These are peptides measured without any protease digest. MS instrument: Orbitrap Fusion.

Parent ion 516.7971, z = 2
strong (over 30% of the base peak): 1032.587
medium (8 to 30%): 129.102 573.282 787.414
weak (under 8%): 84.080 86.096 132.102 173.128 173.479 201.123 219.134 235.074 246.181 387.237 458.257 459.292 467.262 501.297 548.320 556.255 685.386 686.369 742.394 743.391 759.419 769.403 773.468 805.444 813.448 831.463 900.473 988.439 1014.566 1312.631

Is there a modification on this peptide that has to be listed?
None to report.

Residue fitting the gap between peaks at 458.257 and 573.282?
The gap is 115.025, which matches aspartate (D), residue mass 115.027.

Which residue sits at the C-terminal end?
Valine, i.e. V.

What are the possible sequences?
RLGMDLTKV (confident, 99%)

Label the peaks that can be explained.
y2: 246.181
b4: 458.257
b5: 573.282
b6: 686.369
b7: 787.414
b5-NH3: 556.255
b7-H2O: 769.403
a7: 759.419
p: 1032.587
immonium K-NH3: 84.080
immonium L/I: 86.096

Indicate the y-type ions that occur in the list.
y2.